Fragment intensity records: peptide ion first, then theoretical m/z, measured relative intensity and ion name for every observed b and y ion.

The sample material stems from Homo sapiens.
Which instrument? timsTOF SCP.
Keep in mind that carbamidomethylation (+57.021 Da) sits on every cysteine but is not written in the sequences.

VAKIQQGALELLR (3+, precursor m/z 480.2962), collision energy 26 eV
288.203|839 (y2)
401.287|724 (y3)
450.269|874 (y8(2+))
455.279|759 (b9(2+))
519.801|1000 (b10(2+))
530.330|759 (y4)
540.350|724 (b5)
643.414|322 (y5)
668.409|379 (b6)
670.406|506 (y12(2+))
714.451|828 (y6)
725.430|230 (b7)
771.472|609 (y7)
796.468|207 (b8)
899.531|276 (y8)
1027.589|299 (y9)

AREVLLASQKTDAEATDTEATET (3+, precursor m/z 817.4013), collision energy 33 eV
249.108|747 (y2)
350.156|121 (y3)
377.235|791 (b7(2+))
421.193|835 (y4)
484.780|989 (b9(2+))
548.827|648 (b10(2+))
550.235|571 (y5)
569.341|583 (b5)
682.425|428 (b6)
753.462|319 (b7)
756.904|934 (b14(2+))
792.423|561 (b15(2+))
849.371|1000 (y16(2+))
900.460|517 (b17(2+))
938.395|494 (y9)
1015.505|615 (b19(2+))
1051.024|505 (b20(2+))
1354.549|99 (y13)

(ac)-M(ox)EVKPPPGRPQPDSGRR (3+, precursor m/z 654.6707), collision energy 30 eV
319.096|349 (b2)
418.164|632 (b3)
456.736|1000 (y8(2+))
475.274|547 (y4)
563.297|717 (y10(2+))
611.824|519 (y11(2+))
638.329|623 (b11(2+))
643.312|557 (b5)
660.350|745 (y12(2+))
708.876|972 (y13(2+))
744.369|613 (b13(2+))
772.924|632 (y14(2+))
886.979|302 (y16(2+))

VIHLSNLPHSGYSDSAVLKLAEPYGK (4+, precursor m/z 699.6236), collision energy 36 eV
204.134|312 (y2)
297.150|431 (y5(2+))
332.692|431 (b6(2+))
350.219|272 (b3)
367.198|272 (y3)
389.211|475 (y7(2+))
463.303|218 (b4)
464.250|1000 (y4)
506.290|352 (b9(2+))
509.800|297 (y9(2+))
549.806|262 (b10(2+))
550.335|233 (b5)
559.334|238 (y10(2+))
578.317|257 (b11(2+))
593.293|287 (y5)
594.853|307 (y11(2+))
638.369|421 (y12(2+))
659.849|312 (b12(2+))
664.330|257 (y6)
664.378|668 (b6)
760.878|549 (b14(2+))
777.414|535 (y7)
777.462|198 (b7)
804.394|114 (b15(2+))
839.913|307 (b16(2+))
849.441|327 (y16(2+))
874.515|322 (b8)
889.447|277 (b17(2+))
892.957|257 (y17(2+))
905.509|119 (y8)
961.486|297 (y18(2+))
1018.593|124 (y9)
1390.758|287 (y13)

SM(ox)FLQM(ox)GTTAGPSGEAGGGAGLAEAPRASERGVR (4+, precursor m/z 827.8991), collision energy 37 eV
235.075|492 (b2)
382.143|452 (b3)
495.227|444 (b4)
514.291|686 (y9(2+))
549.810|661 (y10(2+))
623.286|484 (b5)
706.392|298 (y13(2+))
734.903|500 (y14(2+))
770.321|298 (b6)
770.421|298 (y15(2+))
827.343|331 (b7)
827.443|258 (y17(2+))
891.472|1000 (y19(2+))
1100.475|411 (b10)
1105.057|516 (y24(2+))

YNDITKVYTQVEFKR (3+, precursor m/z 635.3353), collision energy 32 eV
225.645|695 (y3(2+))
278.114|516 (b2)
303.214|526 (y2)
339.700|589 (y5(2+))
368.187|800 (b6(2+))
393.140|779 (b3)
450.282|526 (y3)
454.253|1000 (y7(2+))
506.225|684 (b4)
579.325|663 (y4)
585.319|442 (y9(2+))
607.272|389 (b5)
649.367|853 (y10(2+))
663.340|474 (b11(2+))
678.393|600 (y5)
699.891|547 (y11(2+))
756.433|769 (y12(2+))
806.452|474 (y6)
813.946|442 (y13(2+))
834.436|242 (b7)
870.968|726 (y14(2+))
907.500|368 (y7)
1070.563|337 (y8)
1169.631|105 (y9)

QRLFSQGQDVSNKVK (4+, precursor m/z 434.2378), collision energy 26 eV
285.167|453 (b2)
398.251|1000 (b3)
459.256|589 (y8(2+))
487.767|895 (y9(2+))
488.319|505 (y4)
545.319|748 (b4)
575.351|495 (y5)
632.352|453 (b5)
674.420|211 (y6)
760.410|211 (b6)
974.527|284 (y9)